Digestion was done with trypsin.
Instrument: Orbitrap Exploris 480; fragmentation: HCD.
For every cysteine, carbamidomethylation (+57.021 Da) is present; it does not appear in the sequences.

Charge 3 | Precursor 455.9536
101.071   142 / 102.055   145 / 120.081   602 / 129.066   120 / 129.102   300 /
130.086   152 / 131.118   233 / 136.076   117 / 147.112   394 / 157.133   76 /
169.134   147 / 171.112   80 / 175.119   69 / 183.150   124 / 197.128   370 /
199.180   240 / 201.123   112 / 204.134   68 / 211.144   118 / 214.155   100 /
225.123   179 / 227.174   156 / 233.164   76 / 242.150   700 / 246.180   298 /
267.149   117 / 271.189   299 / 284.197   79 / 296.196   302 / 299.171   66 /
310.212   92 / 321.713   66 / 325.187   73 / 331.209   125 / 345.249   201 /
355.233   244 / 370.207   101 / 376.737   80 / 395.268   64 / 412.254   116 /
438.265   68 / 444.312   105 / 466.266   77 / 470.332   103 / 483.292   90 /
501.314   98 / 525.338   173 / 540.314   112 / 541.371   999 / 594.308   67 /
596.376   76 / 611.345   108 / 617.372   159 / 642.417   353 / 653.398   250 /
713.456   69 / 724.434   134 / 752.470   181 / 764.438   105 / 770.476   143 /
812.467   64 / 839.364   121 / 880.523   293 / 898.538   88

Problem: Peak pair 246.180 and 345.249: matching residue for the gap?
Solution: The spacing comes out at 99.069. That corresponds to valine (V), residue mass 99.068.

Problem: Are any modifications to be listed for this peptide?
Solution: No, none.

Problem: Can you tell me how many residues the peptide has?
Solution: Length: 14 residues.

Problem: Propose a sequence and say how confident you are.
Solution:
  IQILGAGATPVVVK, 99%

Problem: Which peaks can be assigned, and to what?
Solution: 147.112 is y(1) +K; 246.180 is y(2) +V; 345.249 is y(3) +V; 541.371 is y(5) +PV; 271.189 is y(5)++; 642.417 is y(6) +T; 321.713 is y(6)++; 713.456 is y(7) +A; 770.476 is y(8) +G; 898.538 is y(10) +GA; 242.150 is b(2) +IQ; 355.233 is b(3) +I; 525.338 is b(5) +LG; 596.376 is b(6) +A; 653.398 is b(7) +G; 724.434 is b(8) +A; 129.102 is y(1)-H2O; 130.086 is y(1)-NH3; 752.470 is y(8)-H2O; 376.737 is y(8)-H2O++; 412.254 is y(9)-H2O++; 880.523 is y(10)-H2O; 225.123 is b(2)-NH3; 214.155 is a(2); 129.066 is int(GA); 169.134 is int(PV-CO); 171.112 is int(LG); 197.128 is int(PV); 199.180 is int(IL-CO); 227.174 is int(IL); 284.197 is int(ILG); 296.196 is int(PVV); 299.171 is int(LGAG); 101.071 is imm(Q)

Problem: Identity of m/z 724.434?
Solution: The ion at m/z 724.434 is b(8), corresponding to the first 8 residues (IQILGAGA), charge 1+.

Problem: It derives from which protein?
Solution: Histidinol-phosphate aminotransferase (hisC, Q1MB58, Rhizobium johnstonii), residues 118 to 131 (shared; other genes: 1).

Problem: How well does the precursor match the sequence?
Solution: Using the theoretical m/z of 455.9537, one obtains an error of -0.1 ppm.

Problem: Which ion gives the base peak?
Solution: The ion y(5) gives the peak at m/z 541.371; it corresponds to the last 5 residues (PVVVK), charge 1+.